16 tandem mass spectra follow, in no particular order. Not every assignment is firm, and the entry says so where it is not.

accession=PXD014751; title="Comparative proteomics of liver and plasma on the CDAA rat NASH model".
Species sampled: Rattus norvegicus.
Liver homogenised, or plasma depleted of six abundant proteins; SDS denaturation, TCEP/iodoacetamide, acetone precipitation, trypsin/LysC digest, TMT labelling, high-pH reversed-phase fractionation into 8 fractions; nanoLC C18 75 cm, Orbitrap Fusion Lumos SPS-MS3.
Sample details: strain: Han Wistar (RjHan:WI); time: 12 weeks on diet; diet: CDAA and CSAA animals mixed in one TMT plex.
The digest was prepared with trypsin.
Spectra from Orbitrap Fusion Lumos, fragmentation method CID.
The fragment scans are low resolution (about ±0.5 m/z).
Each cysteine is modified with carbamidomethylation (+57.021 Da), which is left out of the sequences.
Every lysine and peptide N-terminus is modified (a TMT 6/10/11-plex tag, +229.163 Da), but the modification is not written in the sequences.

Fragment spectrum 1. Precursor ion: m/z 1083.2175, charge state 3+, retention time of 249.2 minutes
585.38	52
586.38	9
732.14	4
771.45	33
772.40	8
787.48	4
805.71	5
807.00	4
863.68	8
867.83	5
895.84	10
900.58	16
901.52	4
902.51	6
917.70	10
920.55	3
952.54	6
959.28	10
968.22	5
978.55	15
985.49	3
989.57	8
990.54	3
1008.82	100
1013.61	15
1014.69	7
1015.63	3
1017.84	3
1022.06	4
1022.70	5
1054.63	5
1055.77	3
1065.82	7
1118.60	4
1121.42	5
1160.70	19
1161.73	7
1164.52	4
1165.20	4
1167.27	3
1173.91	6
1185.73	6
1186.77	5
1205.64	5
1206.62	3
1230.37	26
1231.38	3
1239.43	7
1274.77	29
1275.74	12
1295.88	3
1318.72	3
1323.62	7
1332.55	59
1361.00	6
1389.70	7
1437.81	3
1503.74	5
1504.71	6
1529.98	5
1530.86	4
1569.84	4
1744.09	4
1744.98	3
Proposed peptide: SVNGAEIIFNPSATIGELSESMWPIEAR [almost certain]
Mods: only the fixed ones
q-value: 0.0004
Order taken from the database: S1-A5, P11-S12, T14-I15, G16-E17, P24-R28
Assigned peaks: y(5) 585.38, y(5) M+1 586.38, y(6) 771.45, y(6) M+1 772.40, b(6) 787.48, b(14)-18^2+ 807.00, b(15)-18^2+ 863.68, y(16)^2+ 895.84, b(7) 900.58, b(7) M+1 901.52, y(7) 902.51, y(18)-18^2+ 978.55, y(8) 989.57, y(8) M+1 990.54, b(8) 1013.61, b(8) M+1 1014.69, b(18)^2+ 1022.06, y(9) 1118.60, b(9) 1160.70, b(9) M+1 1161.73, y(10) 1205.64, y(10) M+1 1206.62, b(22)-18^2+ 1230.37, b(10) 1274.77, b(10) M+1 1275.74, y(23)^2+ 1295.88, y(11) 1318.72, b(23)^2+ 1332.55, y(13) 1504.71, b(13) 1529.98, b(13) M+1 1530.86, b(15) 1744.09, b(15) M+1 1744.98

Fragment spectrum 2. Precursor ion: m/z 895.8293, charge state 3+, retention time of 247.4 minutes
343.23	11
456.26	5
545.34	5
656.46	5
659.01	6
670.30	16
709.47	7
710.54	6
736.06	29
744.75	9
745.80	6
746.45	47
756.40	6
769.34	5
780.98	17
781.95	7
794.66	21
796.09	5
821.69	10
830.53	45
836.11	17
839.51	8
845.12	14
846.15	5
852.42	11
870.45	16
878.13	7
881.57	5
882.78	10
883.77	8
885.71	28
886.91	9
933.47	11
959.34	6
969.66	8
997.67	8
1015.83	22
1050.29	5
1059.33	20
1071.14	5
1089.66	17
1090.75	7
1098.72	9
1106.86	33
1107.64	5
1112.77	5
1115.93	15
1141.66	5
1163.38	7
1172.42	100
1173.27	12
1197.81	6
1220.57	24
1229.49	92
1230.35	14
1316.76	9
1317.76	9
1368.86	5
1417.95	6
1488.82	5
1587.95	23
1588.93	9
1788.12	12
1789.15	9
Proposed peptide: GSLGGFGGAGVGGITAVTVNQSLLNPL [highly likely]
Mods: only the fixed ones
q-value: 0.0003
Order taken from the database: G1-A9, G10-V11, G12-I14, N20-Q21, P26-L27
Assigned peaks: y(3) 343.23, y(4) 456.26, b(11)^2+ 545.34, y(6) 656.46, b(14)^2+ 659.01, b(15)^2+ 709.47, b(16)-18^2+ 736.06, b(17)^2+ 794.66, b(18)-18^2+ 836.11, b(18)^2+ 845.12, y(8)-17 881.57, b(19)-18^2+ 885.71, b(9) 933.47, y(9) 997.67, b(21)^2+ 1015.83, b(22)-18^2+ 1050.29, b(22)^2+ 1059.33, b(11) 1089.66, b(11) M+1 1090.75, y(10) 1098.72, b(23)-18^2+ 1106.86, b(23)^2+ 1115.93, b(24)-18^2+ 1163.38, b(24)^2+ 1172.42, y(11) 1197.81, b(25)^2+ 1229.49, b(14) 1316.76, b(14) M+1 1317.76, b(15) 1417.95, b(16) 1488.82, b(17) 1587.95, b(17) M+1 1588.93, b(19) 1788.12, b(19) M+1 1789.15

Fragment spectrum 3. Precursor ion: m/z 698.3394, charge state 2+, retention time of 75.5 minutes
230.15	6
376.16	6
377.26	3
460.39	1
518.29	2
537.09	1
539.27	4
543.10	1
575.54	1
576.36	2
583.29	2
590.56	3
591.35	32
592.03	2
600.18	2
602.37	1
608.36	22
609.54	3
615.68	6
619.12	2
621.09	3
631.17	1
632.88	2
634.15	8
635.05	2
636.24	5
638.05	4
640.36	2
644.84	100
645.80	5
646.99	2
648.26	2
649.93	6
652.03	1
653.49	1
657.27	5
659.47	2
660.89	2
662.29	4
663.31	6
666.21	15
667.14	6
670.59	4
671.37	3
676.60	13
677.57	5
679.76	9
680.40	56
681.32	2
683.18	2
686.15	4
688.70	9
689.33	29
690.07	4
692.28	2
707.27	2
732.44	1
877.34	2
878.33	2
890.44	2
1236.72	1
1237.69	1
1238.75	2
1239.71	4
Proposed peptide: none found

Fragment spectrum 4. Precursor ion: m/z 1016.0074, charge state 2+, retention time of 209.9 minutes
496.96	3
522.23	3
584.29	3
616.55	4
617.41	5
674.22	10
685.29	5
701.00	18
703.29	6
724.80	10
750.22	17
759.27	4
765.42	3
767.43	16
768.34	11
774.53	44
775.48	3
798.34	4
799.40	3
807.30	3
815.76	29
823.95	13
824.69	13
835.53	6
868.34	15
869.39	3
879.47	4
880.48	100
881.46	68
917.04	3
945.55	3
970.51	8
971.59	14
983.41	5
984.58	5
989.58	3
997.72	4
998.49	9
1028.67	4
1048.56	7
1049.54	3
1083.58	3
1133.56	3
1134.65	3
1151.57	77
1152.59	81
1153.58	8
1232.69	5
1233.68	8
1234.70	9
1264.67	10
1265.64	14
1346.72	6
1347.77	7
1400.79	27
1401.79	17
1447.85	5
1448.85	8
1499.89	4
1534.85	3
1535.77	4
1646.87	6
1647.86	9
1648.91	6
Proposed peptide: YESSALPAGQLTSLSDY [almost certain]
Mods: only the fixed ones
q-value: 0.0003
Order taken from the database: Y1-E2, S3-A5, P7-A8, G9-Q10, S15-Y17
Assigned peaks: b(2) 522.23, y(5) 584.29, y(6) 685.29, b(5) 767.43, y(7) 798.34, b(6) 880.48, b(6) M+1 881.46, y(9) 983.41, b(8) 1048.56, b(8) M+1 1049.54, y(11)-18 1133.56, y(11)-17 1134.65, y(11) 1151.57, b(10) 1233.68, y(12) 1264.67, b(11) 1346.72, b(12) 1447.85, b(13) 1534.85, b(14) 1647.86, b(14) M+1 1648.91

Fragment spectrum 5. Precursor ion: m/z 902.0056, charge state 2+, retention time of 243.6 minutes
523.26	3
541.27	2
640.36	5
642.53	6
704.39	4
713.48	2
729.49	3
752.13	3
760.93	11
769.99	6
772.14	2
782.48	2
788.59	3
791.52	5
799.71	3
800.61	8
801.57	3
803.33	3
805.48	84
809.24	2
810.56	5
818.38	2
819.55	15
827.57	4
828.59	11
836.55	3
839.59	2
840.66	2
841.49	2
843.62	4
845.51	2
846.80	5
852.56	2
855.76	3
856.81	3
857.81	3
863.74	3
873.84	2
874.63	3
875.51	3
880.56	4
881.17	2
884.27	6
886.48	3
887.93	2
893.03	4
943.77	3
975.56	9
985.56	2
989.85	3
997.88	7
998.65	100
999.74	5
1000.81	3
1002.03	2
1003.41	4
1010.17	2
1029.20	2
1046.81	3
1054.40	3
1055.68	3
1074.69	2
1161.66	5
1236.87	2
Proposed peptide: EVALSVGIPENSIVF [more likely than not]
Assigned peaks: b(4) 642.53, b(5) 729.49, a(6) 800.61, y(7) 805.48, b(6)-18 810.56, b(6) 828.59, y(9) 975.56, b(8) 998.65, b(8) M+1 999.74, y(10) 1074.69, y(11) 1161.66

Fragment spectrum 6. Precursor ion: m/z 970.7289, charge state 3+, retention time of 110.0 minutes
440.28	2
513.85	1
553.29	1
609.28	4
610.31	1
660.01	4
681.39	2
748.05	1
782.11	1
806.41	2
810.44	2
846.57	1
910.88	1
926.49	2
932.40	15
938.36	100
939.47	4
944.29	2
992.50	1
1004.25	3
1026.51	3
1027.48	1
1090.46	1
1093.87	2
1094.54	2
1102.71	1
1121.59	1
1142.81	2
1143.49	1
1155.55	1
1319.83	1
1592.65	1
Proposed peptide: YTDQS(+79.97)GEEEEDYESEEQIQHR [highly likely]
Mods: phosphorylation on S5
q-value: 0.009
Order taken from the database: Y1-D3, Q4-S5, G6-E7, E8-D11, Y12-E13, S14-R21
Assigned peaks: b(3) 609.28, b(3) M+1 610.31, y(10)^2+ 660.01, b(5)-98 806.41, p-98^3+ 938.36, b(7)-98 992.50, y(16)^2+ 1004.25, y(8) 1026.51, y(8) M+1 1027.48, b(7) 1090.46, b(11) 1592.65

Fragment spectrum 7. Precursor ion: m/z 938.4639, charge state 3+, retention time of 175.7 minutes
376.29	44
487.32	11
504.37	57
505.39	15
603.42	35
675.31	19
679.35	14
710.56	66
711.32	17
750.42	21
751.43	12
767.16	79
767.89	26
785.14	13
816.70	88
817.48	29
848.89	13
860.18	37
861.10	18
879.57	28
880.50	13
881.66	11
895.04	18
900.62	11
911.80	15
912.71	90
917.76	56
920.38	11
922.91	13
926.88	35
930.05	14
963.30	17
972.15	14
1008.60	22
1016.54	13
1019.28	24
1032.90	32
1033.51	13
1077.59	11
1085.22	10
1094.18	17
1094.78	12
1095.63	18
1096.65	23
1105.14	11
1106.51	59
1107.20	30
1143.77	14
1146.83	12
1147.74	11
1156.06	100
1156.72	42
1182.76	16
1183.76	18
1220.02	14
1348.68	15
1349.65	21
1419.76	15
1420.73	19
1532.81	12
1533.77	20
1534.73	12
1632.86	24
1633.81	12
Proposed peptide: QCCPTSDGAAAAIVSSEEFVQK [almost certain]
Mods: only the fixed ones
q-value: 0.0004
Order taken from the database: Q1-S6, D7-A11
Assigned peaks: y(1) 376.29, y(2)-17 487.32, y(2) 504.37, y(2) M+1 505.39, y(3) 603.42, b(12)^2+ 710.56, y(4) 750.42, y(4) M+1 751.43, b(13)^2+ 767.16, b(14)^2+ 816.70, b(15)^2+ 860.18, y(5) 879.57, y(5) M+1 880.50, b(6) 963.30, y(6) 1008.60, b(18)^2+ 1032.90, y(7)-18 1077.59, y(7) 1095.63, y(8) 1182.76, b(11) 1348.68, b(12) 1419.76, b(13) 1532.81

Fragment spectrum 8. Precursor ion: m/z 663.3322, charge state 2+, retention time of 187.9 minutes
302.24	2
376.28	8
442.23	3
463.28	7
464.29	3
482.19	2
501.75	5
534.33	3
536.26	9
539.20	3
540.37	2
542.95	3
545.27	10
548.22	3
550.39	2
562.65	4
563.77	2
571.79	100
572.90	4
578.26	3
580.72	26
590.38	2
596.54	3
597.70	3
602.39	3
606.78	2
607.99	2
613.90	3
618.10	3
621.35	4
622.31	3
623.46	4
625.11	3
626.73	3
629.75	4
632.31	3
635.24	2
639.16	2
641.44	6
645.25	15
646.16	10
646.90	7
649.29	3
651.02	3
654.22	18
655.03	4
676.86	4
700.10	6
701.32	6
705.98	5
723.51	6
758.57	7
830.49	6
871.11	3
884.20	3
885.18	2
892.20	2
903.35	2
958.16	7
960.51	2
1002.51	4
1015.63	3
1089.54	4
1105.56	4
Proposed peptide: VICVEGDSAF [highly likely]
Mods: only the fixed ones
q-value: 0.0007
Order taken from the database: V1-I2, V4-E5, G6-D7, A9-F10
Assigned peaks: b(2) 442.23, b(3) 602.39, p-18^2+ 654.22, b(5) 830.49, b(7) 1002.51, b(8) 1089.54

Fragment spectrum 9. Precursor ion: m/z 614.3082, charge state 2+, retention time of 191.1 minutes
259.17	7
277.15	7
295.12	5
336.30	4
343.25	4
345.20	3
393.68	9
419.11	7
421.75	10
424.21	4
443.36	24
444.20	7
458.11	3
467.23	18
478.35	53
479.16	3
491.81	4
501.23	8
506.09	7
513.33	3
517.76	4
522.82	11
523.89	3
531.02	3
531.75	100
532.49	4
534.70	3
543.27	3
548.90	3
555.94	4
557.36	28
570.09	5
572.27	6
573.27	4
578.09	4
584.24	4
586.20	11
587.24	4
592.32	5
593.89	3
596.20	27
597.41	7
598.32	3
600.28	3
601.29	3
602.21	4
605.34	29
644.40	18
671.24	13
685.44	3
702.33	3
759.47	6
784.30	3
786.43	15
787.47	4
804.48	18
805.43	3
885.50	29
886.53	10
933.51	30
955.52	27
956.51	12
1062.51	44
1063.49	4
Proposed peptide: LTLSCEEF [almost certain]
Mods: only the fixed ones
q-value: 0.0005
Order taken from the database: none
Assigned peaks: y(2)-18 277.15, y(2) 295.12, b(1) 343.25, y(3) 424.21, b(3) 557.36, y(4) 584.24, p-18^2+ 605.34, b(4) 644.40, y(5) 671.24, y(6) 784.30, b(5)-18 786.43, b(5)-18 M+1 787.47, b(5) 804.48, b(5) M+1 805.43, y(7) 885.50, y(7) M+1 886.53, b(6) 933.51, b(7) 1062.51, b(7) M+1 1063.49

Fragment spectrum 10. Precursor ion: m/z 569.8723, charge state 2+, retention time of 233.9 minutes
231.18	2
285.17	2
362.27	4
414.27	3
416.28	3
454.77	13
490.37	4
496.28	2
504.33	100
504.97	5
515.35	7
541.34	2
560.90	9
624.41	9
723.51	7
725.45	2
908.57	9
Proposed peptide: AIPIVGQVL [almost certain]
Mods: only the fixed ones
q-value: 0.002
Order taken from the database: A1-I2, P3-I4, G6-Q7, V8-L9
Assigned peaks: y(2) 231.18, b(2) 414.27, y(4) 416.28, y(5) 515.35, p-18^2+ 560.90, b(4) 624.41, b(5) 723.51, y(7) 725.45, b(7) 908.57

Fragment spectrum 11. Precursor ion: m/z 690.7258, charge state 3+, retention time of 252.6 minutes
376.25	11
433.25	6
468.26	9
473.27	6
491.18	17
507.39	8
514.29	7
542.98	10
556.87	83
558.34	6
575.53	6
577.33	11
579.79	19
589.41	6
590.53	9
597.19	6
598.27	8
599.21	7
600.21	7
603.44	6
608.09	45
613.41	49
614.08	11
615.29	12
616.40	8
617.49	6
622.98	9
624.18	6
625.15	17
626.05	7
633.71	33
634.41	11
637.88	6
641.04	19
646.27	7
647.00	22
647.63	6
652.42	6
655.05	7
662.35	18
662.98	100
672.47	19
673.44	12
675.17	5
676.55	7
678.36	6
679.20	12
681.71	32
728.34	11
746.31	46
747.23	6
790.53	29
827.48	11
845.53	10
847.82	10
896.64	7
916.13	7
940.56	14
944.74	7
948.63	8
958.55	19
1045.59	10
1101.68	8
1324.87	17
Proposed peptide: GTVLLADNVIVPGTPDFL [highly likely]
Mods: only the fixed ones
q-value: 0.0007
Order taken from the database: G1-L4, L5-N8, P12-T14, P15-D16, F17-L18
Assigned peaks: y(3)-18 376.25, y(4)-18 473.27, y(4) 491.18, b(8)^2+ 507.39, b(9)^2+ 556.87, b(4) 600.21, b(10)^2+ 613.41, b(11)^2+ 662.98, y(7)-18 728.34, y(7) 746.31, y(7) M+1 747.23, b(14)^2+ 790.53, y(8)-18 827.48, y(8) 845.53, b(16)^2+ 896.64, y(9) 958.55, b(11) 1324.87

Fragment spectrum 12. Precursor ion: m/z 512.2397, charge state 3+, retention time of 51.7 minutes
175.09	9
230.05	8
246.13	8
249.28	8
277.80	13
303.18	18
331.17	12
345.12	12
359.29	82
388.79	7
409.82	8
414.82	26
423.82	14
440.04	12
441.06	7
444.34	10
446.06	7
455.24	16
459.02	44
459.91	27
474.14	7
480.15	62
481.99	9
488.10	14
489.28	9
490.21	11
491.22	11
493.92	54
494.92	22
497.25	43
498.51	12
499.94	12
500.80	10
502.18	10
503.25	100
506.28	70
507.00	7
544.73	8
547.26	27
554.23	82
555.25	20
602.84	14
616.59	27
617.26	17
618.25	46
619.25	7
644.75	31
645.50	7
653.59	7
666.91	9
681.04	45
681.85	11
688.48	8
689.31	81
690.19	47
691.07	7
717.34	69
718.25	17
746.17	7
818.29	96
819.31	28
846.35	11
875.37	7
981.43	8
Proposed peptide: DSDAAEYGGHQR [almost certain]
Mods: only the fixed ones
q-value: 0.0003
Order taken from the database: S2-D3, G9-H10
Assigned peaks: y(1) 175.09, y(4)^2+ 249.28, y(5)^2+ 277.80, y(2) 303.18, b(1) 345.12, y(6)^2+ 359.29, b(6)^2+ 409.82, y(7)-18^2+ 414.82, y(7)^2+ 423.82, y(8)^2+ 459.02, b(7)^2+ 491.22, y(4) 497.25, p-18^3+ 506.28, b(3) 547.26, y(5) 554.23, y(5) M+1 555.25, b(10)^2+ 617.26, b(4) 618.25, b(4) M+1 619.25, b(11)^2+ 681.04, b(5) 689.31, b(5) M+1 690.19, y(6) 717.34, y(6) M+1 718.25, b(6) 818.29, b(6) M+1 819.31, y(7) 846.35, b(7) 981.43

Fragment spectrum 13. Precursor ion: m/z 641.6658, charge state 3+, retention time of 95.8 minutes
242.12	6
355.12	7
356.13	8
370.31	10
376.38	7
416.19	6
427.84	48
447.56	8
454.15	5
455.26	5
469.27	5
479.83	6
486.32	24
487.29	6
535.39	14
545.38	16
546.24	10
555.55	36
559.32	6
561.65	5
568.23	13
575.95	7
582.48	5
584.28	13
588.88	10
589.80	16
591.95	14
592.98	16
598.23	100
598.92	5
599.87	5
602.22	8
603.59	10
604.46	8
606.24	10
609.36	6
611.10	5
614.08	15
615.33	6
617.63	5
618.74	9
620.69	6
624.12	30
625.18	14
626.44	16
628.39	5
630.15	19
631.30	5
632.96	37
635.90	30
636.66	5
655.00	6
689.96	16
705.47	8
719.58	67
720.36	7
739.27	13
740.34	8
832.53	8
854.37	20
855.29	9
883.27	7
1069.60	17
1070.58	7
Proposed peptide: GEEGHDPKEPEQL [almost certain]
Mods: only the fixed ones
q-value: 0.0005
Order taken from the database: G1-E2, P7-K8, P10-E11, Q12-L13
Assigned peaks: y(2)-18 242.12, b(5)^2+ 370.31, b(2) 416.19, b(6)^2+ 427.84, y(4)-17 469.27, y(4) 486.32, y(4) M+1 487.29, y(7)^2+ 535.39, b(3) 545.38, b(11)^3+ 555.55, y(8)^2+ 592.98, b(12)^3+ or y(5)-17 598.23, b(4) 602.22, p-18^3+ 635.90, b(8)^2+ 655.00, y(10)^2+ 689.96, b(9)^2+ 719.58, b(5) 739.27, b(5) M+1 740.34, b(11)^2+ 832.53, b(6) 854.37, b(6) M+1 855.29, y(7) 1069.60, y(7) M+1 1070.58

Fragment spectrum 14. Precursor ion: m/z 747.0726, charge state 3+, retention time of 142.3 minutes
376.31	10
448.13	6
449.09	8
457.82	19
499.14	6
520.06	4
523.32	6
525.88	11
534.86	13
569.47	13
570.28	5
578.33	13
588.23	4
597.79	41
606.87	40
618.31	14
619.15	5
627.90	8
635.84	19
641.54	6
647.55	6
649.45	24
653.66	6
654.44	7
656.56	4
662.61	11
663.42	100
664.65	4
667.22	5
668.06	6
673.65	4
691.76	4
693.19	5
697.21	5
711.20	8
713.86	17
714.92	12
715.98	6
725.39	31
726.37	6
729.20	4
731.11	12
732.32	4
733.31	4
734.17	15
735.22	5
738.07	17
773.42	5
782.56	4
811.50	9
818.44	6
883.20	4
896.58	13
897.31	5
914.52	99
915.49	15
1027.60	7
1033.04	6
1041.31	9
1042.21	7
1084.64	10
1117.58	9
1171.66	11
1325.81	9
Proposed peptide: TTHVLDTASGLPAQGLCLR [almost certain]
Mods: only the fixed ones
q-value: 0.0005
Order taken from the database: T1-A8, P12-Q14, G15-L16, C17-L18
Assigned peaks: y(3) 448.13, y(8)^2+ 457.82, b(8)^2+ 534.86, b(9)-18^2+ or b(3) 569.47, b(9)^2+ 578.33, b(10)^2+ 606.87, y(5) 618.31, y(5) M+1 619.15, b(11)-18^2+ 654.44, b(11)^2+ 663.42, b(14)^2+ 811.50, b(6) or b(16)^2+ 896.58, y(8) 914.52, y(8) M+1 915.49, y(9) 1027.60, b(18)^2+ 1033.04, y(10) 1084.64, y(11) 1171.66, b(11) 1325.81

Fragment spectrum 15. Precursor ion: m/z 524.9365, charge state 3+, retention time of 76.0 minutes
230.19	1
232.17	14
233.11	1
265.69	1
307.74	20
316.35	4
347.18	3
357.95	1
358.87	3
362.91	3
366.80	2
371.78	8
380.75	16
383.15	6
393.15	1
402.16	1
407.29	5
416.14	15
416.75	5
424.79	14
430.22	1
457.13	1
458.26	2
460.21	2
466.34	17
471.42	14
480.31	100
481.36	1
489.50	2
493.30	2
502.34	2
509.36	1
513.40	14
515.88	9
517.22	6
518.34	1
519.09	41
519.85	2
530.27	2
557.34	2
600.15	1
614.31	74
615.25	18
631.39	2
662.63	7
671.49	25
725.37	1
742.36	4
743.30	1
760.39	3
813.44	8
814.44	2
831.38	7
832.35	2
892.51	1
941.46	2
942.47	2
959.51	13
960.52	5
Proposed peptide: YHTEAQPGLDGR [almost certain]
Mods: only the fixed ones
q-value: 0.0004
Order taken from the database: Y1-H2, G8-L9, G11-R12
Assigned peaks: y(2) 232.17, y(6)^2+ 307.74, b(3)^2+ 316.35, y(3) 347.18, y(7)^2+ 371.78, b(4)^2+ 380.75, y(8)^2+ 407.29, b(5)^2+ 416.14, b(6)-18^2+ 471.42, b(6)^2+ 480.31, y(10)-18^2+ 513.40, y(5) 517.22, y(5) M+1 518.34, p-18^3+ 519.09, b(2) 530.27, y(6) 614.31, y(6) M+1 615.25, b(3) 631.39, b(10)^2+ 671.49, b(4) 760.39, y(8) 813.44, y(8) M+1 814.44, b(5) 831.38, b(5) M+1 832.35, b(6) 959.51, b(6) M+1 960.52

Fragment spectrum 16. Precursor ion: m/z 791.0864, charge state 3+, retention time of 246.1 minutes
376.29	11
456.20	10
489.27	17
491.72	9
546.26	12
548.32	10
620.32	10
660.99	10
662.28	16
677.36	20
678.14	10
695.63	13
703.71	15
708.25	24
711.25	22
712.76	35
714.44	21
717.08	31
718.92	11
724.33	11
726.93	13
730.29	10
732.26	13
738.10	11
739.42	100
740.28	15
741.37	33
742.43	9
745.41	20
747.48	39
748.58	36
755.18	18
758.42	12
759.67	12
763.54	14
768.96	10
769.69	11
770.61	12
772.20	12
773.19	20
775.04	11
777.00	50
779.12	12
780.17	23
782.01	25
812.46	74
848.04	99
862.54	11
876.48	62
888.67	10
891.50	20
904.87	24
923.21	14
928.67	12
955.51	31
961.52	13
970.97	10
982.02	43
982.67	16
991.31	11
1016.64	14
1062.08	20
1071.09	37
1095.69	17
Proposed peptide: SNPAIQAAIDLTAGAAGGTACVL [highly likely]
Mods: only the fixed ones
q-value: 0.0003
Order taken from the database: S1-A8, D10-A13, G18-T19, V22-L23
Assigned peaks: y(6) 620.32, y(7) 677.36, b(12)^2+ or b(5) 712.76, b(13)-18^2+ 739.42, b(14)^2+ 777.00, b(15)^2+ 812.46, b(16)^2+ 848.04, y(10) 876.48, b(19)^2+ 955.51, b(8) 982.67, b(20)^2+ 991.31, b(21)^2+ 1071.09, b(9) 1095.69